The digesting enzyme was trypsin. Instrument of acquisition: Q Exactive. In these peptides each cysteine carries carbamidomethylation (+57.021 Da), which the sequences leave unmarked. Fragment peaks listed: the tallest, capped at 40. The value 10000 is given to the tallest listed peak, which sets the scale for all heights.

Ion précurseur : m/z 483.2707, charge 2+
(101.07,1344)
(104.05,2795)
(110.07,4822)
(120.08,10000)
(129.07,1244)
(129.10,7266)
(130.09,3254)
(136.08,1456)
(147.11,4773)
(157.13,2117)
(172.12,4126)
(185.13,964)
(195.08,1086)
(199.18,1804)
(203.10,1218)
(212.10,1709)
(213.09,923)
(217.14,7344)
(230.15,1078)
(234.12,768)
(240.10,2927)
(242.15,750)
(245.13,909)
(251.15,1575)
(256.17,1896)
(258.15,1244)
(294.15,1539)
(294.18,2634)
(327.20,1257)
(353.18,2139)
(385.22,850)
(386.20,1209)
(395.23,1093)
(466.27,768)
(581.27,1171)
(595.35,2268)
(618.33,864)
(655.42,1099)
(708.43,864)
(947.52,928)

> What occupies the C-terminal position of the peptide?
Lysine [K].

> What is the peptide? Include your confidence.
QEIISTFK, probability 99%

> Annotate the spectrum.
147.11 (y1), 294.18 (y2), 395.23 (y3), 595.35 (y5), 708.43 (y6), 129.10 (y1-H2O), 130.09 (y1-NH3), 240.10 (b2-H2O), 353.18 (b3-H2O), 466.27 (b4-H2O), 101.07 (a1), 120.08 (immonium F)

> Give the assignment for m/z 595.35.
The peak at m/z 595.35 is assigned to y5, which represents the last 5 residues (ISTFK), charge 1+.

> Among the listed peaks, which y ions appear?
y1, y2, y3, y5 and y6.

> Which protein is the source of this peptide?
adenosylhomocysteine nucleosidase (HMPREF9195_01325, A0AA87TEU1, Treponema medium), residues 169 to 176.